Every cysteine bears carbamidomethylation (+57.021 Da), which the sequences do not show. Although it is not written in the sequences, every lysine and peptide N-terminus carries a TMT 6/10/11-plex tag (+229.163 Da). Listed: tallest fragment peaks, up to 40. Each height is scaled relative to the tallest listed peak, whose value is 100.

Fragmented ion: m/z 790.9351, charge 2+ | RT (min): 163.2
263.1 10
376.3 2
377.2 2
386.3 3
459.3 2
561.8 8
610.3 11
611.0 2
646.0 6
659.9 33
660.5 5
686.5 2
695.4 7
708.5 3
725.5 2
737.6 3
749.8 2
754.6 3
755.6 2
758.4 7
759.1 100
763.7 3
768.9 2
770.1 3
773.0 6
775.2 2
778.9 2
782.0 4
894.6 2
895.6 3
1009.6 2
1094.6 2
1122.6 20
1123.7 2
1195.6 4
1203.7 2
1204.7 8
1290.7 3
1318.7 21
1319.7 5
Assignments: y2 +PF (263.1) | y4 +PV (459.3) | y11 (1195.6) | b1 +R (386.3) | b4 +PPD (695.4) | b7 +NEA (1009.6) | b8 +L (1122.6) | b8^2 (561.8) | b9^2 +P (610.3) | b10 +V (1318.7) | b10^2 (659.9) | b11^2 +P (708.5) | a8 (1094.6) | a10 (1290.7) | precursor-H2O^2 (782.0) | b8+i (1123.7) | b10+i (1319.7)
Best candidate: RPPDNEALPVPF (very strong)
Modified residues: only the fixed ones; Calculated mass: 1579.8561 Da; Cleavages seen: 7 of 11; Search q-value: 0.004; Taxon: Mus musculus

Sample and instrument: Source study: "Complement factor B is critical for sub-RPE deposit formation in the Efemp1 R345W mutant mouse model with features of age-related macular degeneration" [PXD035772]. The sample was taken from Mus musculus. Proteins were subjected to digestion with trypsin. The peptide ions were fragmented by CID; the mass spectrometer was Orbitrap Fusion Lumos. Fragments were measured at unit resolution, so match them within 0.5 m/z.